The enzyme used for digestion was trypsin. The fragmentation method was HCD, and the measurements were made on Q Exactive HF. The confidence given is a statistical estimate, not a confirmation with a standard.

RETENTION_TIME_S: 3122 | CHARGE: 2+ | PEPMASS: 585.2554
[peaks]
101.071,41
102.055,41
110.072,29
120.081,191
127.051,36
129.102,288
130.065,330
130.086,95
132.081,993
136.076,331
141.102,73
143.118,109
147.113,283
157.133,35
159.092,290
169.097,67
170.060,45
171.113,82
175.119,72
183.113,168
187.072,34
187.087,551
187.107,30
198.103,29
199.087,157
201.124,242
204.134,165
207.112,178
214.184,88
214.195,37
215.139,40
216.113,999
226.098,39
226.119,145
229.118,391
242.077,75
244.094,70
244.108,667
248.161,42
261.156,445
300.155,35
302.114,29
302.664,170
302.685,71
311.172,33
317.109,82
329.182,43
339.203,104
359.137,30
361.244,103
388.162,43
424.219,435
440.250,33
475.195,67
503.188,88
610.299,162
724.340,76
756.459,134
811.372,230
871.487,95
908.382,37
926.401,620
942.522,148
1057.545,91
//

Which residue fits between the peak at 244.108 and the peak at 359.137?
They sit 115.029 apart, and that matches aspartate (D) (residue mass 115.027).

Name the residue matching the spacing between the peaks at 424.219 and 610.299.
The interval measures 186.080 and matches tryptophan (W), residue mass 186.079.

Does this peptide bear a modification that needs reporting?
None.

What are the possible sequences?
1) GWDSNWYGGK [99%]

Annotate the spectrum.
a2 216.11; b2 244.11; y8 926.40; y3 261.16; y4 424.22; immonium Y 136.08; immonium W 159.09; y1-18 129.10; y1 147.11; y7 811.37; y2 204.13; y5 610.30; y1-17 130.09; internal WDSN 503.19; internal DSN 317.11; y6 724.34; internal SNW 388.16; b2-18 226.10; y8-18 908.38; y2-17 187.11; b3 359.14; internal WD 302.11

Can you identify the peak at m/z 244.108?
Assignment for m/z 244.108: b2, i.e. the first 2 residues (GW), charge 1+.

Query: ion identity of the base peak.
The ion at m/z 216.113 is a2, corresponding to the first 2 residues (GW), charge 1+, minus CO.

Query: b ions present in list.
b2 and b3.

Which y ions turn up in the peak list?
y1, y2, y3, y4, y5, y6, y7 and y8.